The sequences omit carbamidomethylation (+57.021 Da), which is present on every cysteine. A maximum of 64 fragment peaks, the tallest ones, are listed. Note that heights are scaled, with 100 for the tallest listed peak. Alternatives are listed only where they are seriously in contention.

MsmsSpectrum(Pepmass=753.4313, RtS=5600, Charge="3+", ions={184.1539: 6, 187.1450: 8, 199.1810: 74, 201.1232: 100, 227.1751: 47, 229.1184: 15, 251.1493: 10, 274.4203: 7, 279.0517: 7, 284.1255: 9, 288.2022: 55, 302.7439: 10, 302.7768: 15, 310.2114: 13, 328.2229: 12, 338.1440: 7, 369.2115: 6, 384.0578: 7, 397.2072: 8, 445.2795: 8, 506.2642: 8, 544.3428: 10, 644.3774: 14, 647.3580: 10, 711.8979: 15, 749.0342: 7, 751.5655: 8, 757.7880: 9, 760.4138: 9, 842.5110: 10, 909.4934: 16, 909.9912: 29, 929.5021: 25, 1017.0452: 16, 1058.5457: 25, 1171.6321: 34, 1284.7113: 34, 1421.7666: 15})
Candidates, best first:
1) LITLPDAIHLLEGLDQLDLR 99%
Mods: none | Formula: C102H172N26O31 | Precursor error: +1.7 ppm | Matched intensity: 75% | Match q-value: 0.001 | Protein: Protein flightless-1 (fliI, Q24020) | Protein's organism: Drosophila melanogaster | Measured neutral mass: 2257.272 Da
Ion assignments:
- 199.1810: a2
- 201.1232: internal LD-CO
- 227.1751: b2
- 229.1184: internal LD
- 251.1493: internal IH
- 284.1255: internal PDA
- 288.2022: y2
- 310.2114: b3-H2O
- 328.2229: b3
- 397.2072: internal LPDA
- 644.3774: y5
- 909.4934: y16++
- 909.9912: y16++ isotope
- 929.5021: y8
- 1058.5457: y9
- 1171.6321: y10
- 1284.7113: y11
- 1421.7666: y12

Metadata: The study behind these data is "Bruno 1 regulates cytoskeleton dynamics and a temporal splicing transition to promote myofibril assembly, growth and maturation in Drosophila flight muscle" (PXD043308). The sample analysed here came from Drosophila melanogaster. The sample: material: flight muscle. Digestion protease: trypsin. Fragmentation: HCD; instrument: Q Exactive HF.